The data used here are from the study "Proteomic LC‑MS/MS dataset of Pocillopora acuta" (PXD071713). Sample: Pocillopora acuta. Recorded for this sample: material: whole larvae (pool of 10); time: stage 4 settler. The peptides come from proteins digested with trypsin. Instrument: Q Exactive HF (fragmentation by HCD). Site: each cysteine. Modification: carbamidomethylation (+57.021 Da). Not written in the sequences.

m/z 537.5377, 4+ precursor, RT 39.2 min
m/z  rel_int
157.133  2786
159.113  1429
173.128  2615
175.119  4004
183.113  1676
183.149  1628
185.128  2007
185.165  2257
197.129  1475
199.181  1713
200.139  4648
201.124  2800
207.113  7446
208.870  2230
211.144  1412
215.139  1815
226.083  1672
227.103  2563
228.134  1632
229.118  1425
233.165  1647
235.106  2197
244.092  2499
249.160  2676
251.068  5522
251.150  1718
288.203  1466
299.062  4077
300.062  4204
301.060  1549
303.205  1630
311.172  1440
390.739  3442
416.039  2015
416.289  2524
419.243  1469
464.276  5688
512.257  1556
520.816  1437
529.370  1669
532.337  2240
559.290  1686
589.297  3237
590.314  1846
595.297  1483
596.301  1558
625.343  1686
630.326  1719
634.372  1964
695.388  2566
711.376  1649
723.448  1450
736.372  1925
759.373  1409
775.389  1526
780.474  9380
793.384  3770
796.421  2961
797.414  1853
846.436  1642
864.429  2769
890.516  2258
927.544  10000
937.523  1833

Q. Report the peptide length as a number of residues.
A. Peptide length = 20 residues.

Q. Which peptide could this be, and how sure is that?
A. SFKPEFGAENIFGGHLLGVK - high, 99%

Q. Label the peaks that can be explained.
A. 303.205: y3 +GVK, 416.289: y4 +L, 529.370: y5 +L, 723.448: y7 +GH, 780.474: y8 +G, 390.739: y8++, 927.544: y9 +F, 464.276: y9++, 520.816: y10++ +I, 235.106: b2 +SF, 589.297: b5 +KPE, 736.372: b6 +F, 793.384: b7 +G, 864.429: b8 +A, 775.389: b7-H2O, 207.113: a2